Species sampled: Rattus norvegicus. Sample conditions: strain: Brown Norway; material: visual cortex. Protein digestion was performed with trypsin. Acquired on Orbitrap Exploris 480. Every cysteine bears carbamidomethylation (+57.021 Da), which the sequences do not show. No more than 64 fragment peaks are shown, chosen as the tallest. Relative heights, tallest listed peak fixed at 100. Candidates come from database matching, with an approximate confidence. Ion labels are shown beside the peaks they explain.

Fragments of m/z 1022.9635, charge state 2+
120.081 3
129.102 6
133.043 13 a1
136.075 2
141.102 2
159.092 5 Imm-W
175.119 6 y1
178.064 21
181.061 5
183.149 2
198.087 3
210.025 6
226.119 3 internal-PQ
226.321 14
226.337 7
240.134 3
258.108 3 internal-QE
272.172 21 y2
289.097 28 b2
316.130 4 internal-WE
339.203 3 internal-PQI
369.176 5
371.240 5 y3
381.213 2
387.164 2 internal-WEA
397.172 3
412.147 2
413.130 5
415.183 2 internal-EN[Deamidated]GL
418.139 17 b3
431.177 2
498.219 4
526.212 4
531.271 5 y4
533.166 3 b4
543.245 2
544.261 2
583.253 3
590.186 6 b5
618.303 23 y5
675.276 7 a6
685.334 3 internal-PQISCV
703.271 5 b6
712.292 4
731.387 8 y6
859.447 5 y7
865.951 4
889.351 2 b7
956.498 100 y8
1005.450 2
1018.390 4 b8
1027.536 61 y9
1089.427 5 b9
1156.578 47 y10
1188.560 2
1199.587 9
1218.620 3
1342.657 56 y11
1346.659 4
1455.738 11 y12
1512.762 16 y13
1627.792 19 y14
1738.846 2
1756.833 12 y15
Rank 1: CQEN[Deamidated]GLWEAPQISCVPR, confident
Modifications: deamidation on N4 | Calculated mass: 2043.9142 Da | Matched intensity: 79% | Protein: Brevican core protein (Bcan, P55068) | Position in protein: 834-850